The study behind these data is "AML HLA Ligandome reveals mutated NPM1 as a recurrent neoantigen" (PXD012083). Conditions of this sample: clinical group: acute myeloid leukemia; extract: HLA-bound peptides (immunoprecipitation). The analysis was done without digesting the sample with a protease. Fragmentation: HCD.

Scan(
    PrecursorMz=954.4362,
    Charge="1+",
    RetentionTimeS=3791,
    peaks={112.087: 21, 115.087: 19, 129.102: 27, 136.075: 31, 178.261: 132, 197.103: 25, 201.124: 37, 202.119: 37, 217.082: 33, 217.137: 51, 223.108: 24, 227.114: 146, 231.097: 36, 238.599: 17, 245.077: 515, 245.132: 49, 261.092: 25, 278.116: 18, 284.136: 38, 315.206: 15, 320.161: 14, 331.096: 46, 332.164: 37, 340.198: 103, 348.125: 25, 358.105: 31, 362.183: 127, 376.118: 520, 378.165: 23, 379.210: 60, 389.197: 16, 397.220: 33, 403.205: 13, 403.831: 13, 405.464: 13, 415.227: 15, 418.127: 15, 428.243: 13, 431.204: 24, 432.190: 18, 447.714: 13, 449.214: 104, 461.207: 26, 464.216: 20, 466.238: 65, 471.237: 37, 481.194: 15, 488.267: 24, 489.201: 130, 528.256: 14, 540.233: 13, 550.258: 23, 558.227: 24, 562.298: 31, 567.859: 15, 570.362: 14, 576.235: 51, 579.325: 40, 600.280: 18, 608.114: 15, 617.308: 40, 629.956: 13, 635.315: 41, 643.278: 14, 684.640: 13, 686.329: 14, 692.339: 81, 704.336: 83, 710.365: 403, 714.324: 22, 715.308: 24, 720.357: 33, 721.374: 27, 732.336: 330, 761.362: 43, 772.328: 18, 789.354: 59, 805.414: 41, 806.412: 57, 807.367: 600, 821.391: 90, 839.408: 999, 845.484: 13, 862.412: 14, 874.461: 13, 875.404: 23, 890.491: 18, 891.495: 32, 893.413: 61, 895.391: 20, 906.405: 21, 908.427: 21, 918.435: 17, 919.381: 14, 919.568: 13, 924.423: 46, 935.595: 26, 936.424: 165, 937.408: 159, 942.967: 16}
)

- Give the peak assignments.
    223.108 y_2
  379.210 y_3
  466.238 y_4
  579.325 y_5
  710.365 y_6
  839.408 y_7
  245.077 b_2
  376.118 b_3
  489.201 b_4
  576.235 b_5
  732.336 b_6
  789.354 b_7
  449.214 y_4-17
  562.298 y_5-17
  821.391 y_7-18
  558.227 b_5-18
  714.324 b_6-18
  715.308 b_6-17
  772.328 b_7-17
  217.082 a_2
  348.125 a_3
  461.207 a_4
  704.336 a_6
  761.362 a_7
  936.424 precursor-18
  937.408 precursor-17
  201.124 internal LS
  217.137 internal ML-28
  245.132 internal ML
  261.092 internal EM
  332.164 internal MLS
  488.267 internal MLSR
  112.087 imm R-17

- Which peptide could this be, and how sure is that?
  DEMLSRGF
Chance of being right: 99%
Also possible: none in contention

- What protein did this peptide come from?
  Eukaryotic initiation factor 4A-I (EIF4A1, P60842), residues 185 to 192; the same sequence is also encoded elsewhere (other genes: 1).